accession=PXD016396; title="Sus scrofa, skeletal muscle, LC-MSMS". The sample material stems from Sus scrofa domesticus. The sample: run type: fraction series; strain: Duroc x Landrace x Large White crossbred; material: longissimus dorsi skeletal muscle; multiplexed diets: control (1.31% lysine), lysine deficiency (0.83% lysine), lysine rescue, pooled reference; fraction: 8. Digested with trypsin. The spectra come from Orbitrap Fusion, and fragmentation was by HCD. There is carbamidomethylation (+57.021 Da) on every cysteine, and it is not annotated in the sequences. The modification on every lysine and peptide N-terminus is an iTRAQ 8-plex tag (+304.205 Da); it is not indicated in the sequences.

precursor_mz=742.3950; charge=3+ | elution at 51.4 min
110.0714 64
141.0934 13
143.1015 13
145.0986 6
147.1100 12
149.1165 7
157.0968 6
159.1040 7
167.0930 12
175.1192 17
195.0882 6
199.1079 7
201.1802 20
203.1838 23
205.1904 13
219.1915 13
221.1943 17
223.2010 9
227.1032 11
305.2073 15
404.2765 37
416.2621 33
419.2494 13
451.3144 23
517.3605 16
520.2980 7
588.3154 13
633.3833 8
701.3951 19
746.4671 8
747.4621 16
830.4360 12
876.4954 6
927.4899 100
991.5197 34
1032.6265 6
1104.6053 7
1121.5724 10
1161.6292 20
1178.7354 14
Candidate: VLTEEDIGHPEIGDAVAR
Conf.: 99%
Calculated monoisotopic mass: 2224.1642 Da
Precursor mass error: -0.5 ppm
Bonds covered: 13 of 17
Source protein: Farnesyl pyrophosphate synthase (A0A480M7E5)
Position in protein: 95-112
Precursor neutral mass: 2224.163 Da
Order not shown by the fragments: T3-E4, G13-D14, A15-A17
Matched peaks: 110.07 [imm. H] | 167.09 [int. GH-CO] | 175.12 [y1+] | 195.09 [int. GH] | 199.11 [int. PE-CO] | 227.10 [int. PE] | 404.28 [b1+] | 416.26 [y4+] | 517.36 [b2+] | 588.32 [y6+] | 701.40 [y7+] | 747.46 [b4+] | 830.44 [y8+] | 876.50 [b5+] | 927.49 [y9+] | 991.52 [b6+] | 1104.61 [b7+] | 1121.57 [y11+] | 1161.63 [b8+]